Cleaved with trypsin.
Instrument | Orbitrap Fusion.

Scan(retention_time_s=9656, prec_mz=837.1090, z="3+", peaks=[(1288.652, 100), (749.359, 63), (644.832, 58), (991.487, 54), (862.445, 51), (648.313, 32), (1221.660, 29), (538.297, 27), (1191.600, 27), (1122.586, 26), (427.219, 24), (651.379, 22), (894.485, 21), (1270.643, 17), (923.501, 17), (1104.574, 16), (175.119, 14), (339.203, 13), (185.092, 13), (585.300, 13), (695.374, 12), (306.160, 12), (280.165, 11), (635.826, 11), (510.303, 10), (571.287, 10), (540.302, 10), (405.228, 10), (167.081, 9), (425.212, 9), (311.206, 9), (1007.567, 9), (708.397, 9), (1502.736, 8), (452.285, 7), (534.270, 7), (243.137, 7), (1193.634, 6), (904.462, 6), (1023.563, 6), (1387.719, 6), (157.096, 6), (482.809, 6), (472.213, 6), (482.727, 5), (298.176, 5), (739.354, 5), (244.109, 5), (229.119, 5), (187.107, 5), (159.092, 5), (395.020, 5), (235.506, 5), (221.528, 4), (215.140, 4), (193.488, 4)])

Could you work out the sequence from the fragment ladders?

For precursor m/z 837.1090 and charge 3+: neutral mass 2508.305 Da.

y series, C-terminal end first, starting from the mass of water plus a proton (19.018):
y1 175.119: +156.101 = R
y2 306.160: +131.041 = M
y3 405.228: +99.068 = V
y4 534.270: +129.042 = E
y5 648.313: +114.043 = N
y6 749.359: +101.046 = T
y7 862.445: +113.086 = L/I
y8 991.487: +129.042 = E
y9 1104.574: +113.087 = L/I
y10 1191.600: +87.026 = S
y11 1288.652: +97.052 = P
y12 1387.719: +99.067 = V
y13 1502.736: +115.017 = D
What remains between the final y ion and the whole peptide (MH+)? 1006.58 = residues left unassigned

b ions, from the N-terminus, starting at a proton (1.007):
b? 425.212: +424.205 = residues left unassigned
b? 538.297: +113.085 = L/I
b? 651.379: +113.082 = L/I
b? 708.397: +57.018 = G
b? 894.485: +186.088 = W
b? 1007.567: +113.082 = L/I
b? 1122.586: +115.019 = D
b? 1221.660: +99.074 = V

These steps get as far as (424.205 Da)LLGWLDVPSLELTNEVMR, leaving the gaps open. Leu and Ile weigh the same, so both are written L.

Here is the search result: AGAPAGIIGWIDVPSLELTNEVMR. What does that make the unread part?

- AGAPAG: calculated 424.207, observed 424.205
Its calculated mass is 2508.305 Da, and the precursor gives 2508.305.

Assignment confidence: very strong
Fragment assignments: y1 +R = 175.119; y2 +M = 306.160; y3 +V = 405.228; y4 +E = 534.270; y5 +N = 648.313; y6 +T = 749.359; y7 +L = 862.445; y8 +E = 991.487; y9 +L = 1104.574; y10 +S = 1191.600; y11 +P = 1288.652; y11^2 = 644.832; y12 +V = 1387.719; y13 +D = 1502.736; b6 = 425.212; b7 +I = 538.297; b8 +I = 651.379; b9 +G = 708.397; b10 +W = 894.485; b11 +I = 1007.567; b12 +D = 1122.586; b13 +V = 1221.660; y11-H2O = 1270.643; y11-H2O^2 = 635.826; a7 = 510.303; PS-CO internal = 157.096; PS-H2O internal = 167.081; PS internal = 185.092; LT internal = 215.140; ID internal = 229.119; GW internal = 244.109; PSL-H2O internal = 280.165; PSL internal = 298.176; PAGI internal = 339.203; PSLE internal = 427.219; PAGII internal = 452.285; PSLEL internal = 540.302; imm W = 159.092